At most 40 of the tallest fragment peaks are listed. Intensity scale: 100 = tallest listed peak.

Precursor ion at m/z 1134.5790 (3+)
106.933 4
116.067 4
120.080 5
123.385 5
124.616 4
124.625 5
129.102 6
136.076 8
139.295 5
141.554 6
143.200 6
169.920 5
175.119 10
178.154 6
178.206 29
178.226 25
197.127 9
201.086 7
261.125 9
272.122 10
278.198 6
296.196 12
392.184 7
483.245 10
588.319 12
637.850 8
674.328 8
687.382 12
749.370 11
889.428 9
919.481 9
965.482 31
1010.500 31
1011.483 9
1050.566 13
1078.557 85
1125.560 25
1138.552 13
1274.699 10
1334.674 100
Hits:
#1 RQQELYFLPVVIEDSSYPVQSSTNTMTIR	90%
PTMs: none | Elemental formula: C150H237N39O49S | Explained intensity: 66% | Bond coverage: 10 of 28 | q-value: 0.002 | Stretches of unproven order: R1-F7, I12-S16, P18-V19, S21-I28
Explained peaks: y12 = 1334.674; b8 = 1078.557; b7 = 965.482; y9 = 1010.500; y10 = 1138.552; a8 = 1050.566; b11++ = 687.382; internal-PVV = 296.196; b9++ = 588.319; y13++ = 749.370; b10 = 1274.699; b7++ = 483.245; y1 = 175.119; internal-PV = 197.127; internal-YP = 261.125; b10++ = 637.850; immonium Y = 136.076; immonium F = 120.080

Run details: The sample: run type: standard; material: synthetic tryptic peptide pool. Note that the data were acquired on Orbitrap Fusion ETD with HCD fragmentation. No biological sample was used; the peptides were synthesised.